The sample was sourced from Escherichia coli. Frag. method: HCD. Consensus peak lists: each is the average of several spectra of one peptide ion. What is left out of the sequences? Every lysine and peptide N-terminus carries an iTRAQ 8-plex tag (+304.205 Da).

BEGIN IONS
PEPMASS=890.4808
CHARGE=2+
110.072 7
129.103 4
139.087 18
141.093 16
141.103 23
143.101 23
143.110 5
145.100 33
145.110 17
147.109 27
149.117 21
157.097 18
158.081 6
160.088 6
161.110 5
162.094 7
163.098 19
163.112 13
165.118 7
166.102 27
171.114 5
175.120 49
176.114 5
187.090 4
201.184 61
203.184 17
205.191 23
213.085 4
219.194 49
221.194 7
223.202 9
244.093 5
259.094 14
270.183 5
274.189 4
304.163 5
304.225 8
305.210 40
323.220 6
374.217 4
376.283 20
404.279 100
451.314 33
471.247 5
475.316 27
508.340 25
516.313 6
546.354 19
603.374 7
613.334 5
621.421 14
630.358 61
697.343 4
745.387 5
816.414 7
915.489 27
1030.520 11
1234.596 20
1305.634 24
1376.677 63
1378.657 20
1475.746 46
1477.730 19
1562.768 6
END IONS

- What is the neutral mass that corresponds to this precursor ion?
  1778.947 Da, which is the difference m/z − 1.00728 multiplied by 2.

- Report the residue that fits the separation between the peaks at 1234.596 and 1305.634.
  The spacing of 71.038 matches alanine (A), whose residue mass is 71.037.

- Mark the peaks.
  175.12 y1 | 274.19 y2 | 305.21 whole tag | 376.28 a1 | 404.28 b1 | 475.32 b2 | 516.31 y4 | 546.35 b3 | 603.37 b4 | 613.33 y5-NH3 | 630.36 y5 | 745.39 y6 | 816.41 y7 | 915.49 y8 | 1030.52 y9 | 1234.60 y11 | 1305.63 y12 | 1376.68 y13

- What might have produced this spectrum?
  VAAGFDVADNEIVR (very strong, 99%)

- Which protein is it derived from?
  UPF0178 protein YaiI (yaiI, P0A8D3), residues 50 to 63.

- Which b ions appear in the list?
  b1, b2, b3 and b4.

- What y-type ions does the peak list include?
  y1, y2, y4, y5, y6, y7, y8, y9, y11, y12 and y13.

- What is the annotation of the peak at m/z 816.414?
  m/z 816.414: y7, the last 7 residues (ADNEIVR), charge 1+.